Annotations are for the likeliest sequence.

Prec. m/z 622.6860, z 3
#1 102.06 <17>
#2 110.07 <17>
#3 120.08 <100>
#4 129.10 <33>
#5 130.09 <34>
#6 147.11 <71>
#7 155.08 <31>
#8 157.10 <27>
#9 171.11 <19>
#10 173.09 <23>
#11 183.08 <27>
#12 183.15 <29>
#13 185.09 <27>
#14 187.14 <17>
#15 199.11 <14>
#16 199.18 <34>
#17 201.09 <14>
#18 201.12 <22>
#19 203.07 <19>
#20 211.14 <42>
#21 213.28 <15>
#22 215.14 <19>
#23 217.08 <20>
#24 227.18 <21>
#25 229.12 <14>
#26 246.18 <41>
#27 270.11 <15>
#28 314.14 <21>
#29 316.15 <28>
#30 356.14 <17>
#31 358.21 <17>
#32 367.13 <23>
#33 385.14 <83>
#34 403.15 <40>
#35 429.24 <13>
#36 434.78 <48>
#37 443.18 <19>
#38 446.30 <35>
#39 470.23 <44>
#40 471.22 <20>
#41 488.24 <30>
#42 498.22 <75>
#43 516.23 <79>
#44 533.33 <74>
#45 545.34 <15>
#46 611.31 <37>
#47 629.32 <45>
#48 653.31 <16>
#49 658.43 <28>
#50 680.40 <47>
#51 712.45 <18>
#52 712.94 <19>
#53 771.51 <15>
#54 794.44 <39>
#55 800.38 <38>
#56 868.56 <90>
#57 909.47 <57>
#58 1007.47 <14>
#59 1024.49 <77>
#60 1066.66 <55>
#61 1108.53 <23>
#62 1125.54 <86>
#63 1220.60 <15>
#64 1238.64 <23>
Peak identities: Imm-E 102.06, Imm-F 120.08, y1-H2O 129.10, y1-NH3 130.09, y1 147.11, a2 157.10, b2 185.09, b3 314.14, internal-PEE 356.14, internal-PLF 358.21, y7++ 434.78, b4 443.18, y4 545.34, b6 653.31, y5 658.43, y6 771.51, b7 800.38, y7 868.56, y9 1066.66
Putative peptide: SPEEPLFPTPLLLREK
Confidence: almost certain, 99%
Monoisotopic mass: 1865.0299 Da | Precursor mass error: +3.4 ppm | Share of listed intensity explained: 31% | Protein match: [F-actin]-monooxygenase MICAL3 (Mical3, Q8CJ19) | Position in protein: 1187-1202 | Organism: Mus musculus

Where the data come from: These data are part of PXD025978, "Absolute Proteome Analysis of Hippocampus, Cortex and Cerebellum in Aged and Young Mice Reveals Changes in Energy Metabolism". The sample under study is from Mus musculus. The sample: strain: C57BL/10J; extract: SDS lysate, MED FASP LysC and trypsin digest. Digestion enzyme: trypsin. MS instrument: Q Exactive HF | fragmentation: HCD.